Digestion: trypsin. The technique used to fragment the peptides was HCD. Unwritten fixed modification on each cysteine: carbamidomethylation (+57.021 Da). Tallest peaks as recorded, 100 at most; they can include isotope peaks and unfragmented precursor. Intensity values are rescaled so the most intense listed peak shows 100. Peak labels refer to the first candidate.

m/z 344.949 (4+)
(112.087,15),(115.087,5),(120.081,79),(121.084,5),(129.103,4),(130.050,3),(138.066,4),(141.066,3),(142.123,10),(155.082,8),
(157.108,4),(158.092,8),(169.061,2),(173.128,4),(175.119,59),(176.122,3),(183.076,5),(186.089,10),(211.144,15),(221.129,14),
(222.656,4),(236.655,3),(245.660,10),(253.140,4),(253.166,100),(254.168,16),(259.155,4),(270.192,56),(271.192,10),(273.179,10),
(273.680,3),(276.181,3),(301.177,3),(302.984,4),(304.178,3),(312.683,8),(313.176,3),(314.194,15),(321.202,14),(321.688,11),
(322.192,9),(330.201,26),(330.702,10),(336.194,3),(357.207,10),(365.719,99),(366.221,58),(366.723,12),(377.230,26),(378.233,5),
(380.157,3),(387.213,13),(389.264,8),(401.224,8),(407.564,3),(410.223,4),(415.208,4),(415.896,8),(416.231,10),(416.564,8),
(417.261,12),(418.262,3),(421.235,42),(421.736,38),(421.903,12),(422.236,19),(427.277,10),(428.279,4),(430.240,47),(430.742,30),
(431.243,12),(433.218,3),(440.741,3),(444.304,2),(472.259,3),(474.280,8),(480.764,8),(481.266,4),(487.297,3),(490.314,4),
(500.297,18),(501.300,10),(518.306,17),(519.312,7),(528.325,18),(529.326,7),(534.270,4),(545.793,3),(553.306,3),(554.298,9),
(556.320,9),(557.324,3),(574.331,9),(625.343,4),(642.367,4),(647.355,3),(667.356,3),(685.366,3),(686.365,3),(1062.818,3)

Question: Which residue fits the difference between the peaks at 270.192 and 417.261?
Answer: Peak-to-peak difference 147.069; matches phenylalanine (F), residue mass 147.068.

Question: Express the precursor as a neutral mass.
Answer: The neutral mass is 1375.767 Da, from (m/z − 1.00728) × 4.

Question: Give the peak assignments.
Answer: 175.119: y1, 444.304: y3, 222.656: y3++, 273.179: y4++, 330.201: y5++, 365.719: y6++, 430.240: y7++, 480.764: y8++, 554.298: y9++, 421.903: y10+++, 270.192: b2, 417.261: b3, 518.306: b4, 647.355: b5, 157.108: y1-H2O, 158.092: y1-NH3, 314.194: y2-NH3, 427.277: y3-NH3, 528.325: y4-NH3, 642.367: y5-NH3, 321.688: y5-NH3++, 357.207: y6-NH3++, 421.235: y7-H2O++, 253.166: b2-NH3, 500.297: b4-H2O, 389.264: a3, 490.314: a4, 186.089: internal-AN, 276.181: internal-RF-CO, 304.178: internal-RF, 534.270: internal-RFTE, 112.087: imm. R-NH3, 120.081: imm. F, 121.084: imm. F iso1, 176.122: y1 iso1, 254.168: b2-NH3 iso1, 271.192: b2 iso1, 273.680: y4++ iso1, 322.192: y5-NH3++ iso1, 330.702: y5++ iso1, 366.221: y6++ iso1, 366.723: y6++ iso2, 418.262: b3 iso1, 421.736: y7-H2O++ iso1, 422.236: y7-H2O++ iso2, 428.279: y3-NH3 iso1, 430.742: y7++ iso1, 431.243: y7++ iso2, 481.266: y8++ iso1, 501.300: b4-H2O iso1, 519.312: b4 iso1, 529.326: y4-NH3 iso1

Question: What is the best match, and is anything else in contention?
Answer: LRFTEANTLRR
Reliability: confident

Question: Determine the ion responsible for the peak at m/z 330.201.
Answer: The peak at m/z 330.201 is y5++: the last 5 residues (NTLRR), charge 2+.